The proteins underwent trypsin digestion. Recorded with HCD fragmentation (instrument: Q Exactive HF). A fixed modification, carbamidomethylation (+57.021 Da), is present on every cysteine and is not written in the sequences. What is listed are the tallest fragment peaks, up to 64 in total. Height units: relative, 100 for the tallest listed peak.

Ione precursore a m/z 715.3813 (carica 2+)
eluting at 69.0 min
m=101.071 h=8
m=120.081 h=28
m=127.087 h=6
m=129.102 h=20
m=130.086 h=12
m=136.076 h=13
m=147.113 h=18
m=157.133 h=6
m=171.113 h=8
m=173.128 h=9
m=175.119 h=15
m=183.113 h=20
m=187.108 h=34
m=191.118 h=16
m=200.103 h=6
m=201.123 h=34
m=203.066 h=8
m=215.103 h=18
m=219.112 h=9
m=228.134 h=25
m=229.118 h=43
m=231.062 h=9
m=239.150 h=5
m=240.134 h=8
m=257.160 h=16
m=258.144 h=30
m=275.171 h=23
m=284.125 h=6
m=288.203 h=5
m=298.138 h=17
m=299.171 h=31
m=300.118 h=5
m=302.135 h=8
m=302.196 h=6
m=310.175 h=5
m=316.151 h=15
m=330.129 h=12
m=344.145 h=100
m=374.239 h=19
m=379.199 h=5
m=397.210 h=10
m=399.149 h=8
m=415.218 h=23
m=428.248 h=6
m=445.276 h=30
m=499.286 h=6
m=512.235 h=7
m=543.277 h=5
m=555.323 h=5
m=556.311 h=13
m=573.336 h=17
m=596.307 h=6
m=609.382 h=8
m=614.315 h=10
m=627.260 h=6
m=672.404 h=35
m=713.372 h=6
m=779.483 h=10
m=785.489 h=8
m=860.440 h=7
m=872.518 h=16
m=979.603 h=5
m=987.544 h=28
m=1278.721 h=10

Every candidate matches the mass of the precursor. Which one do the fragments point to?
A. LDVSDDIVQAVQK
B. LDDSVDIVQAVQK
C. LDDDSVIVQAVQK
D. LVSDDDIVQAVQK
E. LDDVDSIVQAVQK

Option: E; peptide: LDDVDSIVQAVQK.

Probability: 99%
Marked peaks:
mz,ion
344.145,b3
229.118,b2
672.404,y6
187.108,int. DV-CO
201.123,a2
299.171,int. VQA
258.144,y2-NH3
445.276,y4
987.544,y9
228.134,int. VQ
275.171,y2
415.218,int. VDSI
129.102,y1-H2O
374.239,y3
215.103,int. DV
147.113,y1
573.336,y5
257.160,y2-H2O
872.518,y8
316.151,a3
556.311,y5-NH3
130.086,y1-NH3
330.129,int. DDV
231.062,int. DD
203.066,int. DS
302.135,int. VDS
171.113,int. AV
785.489,y7
101.071,Q immonium
284.125,int. VDS-H2O
200.103,int. QA
428.248,y4-NH3
627.260,b6-H2O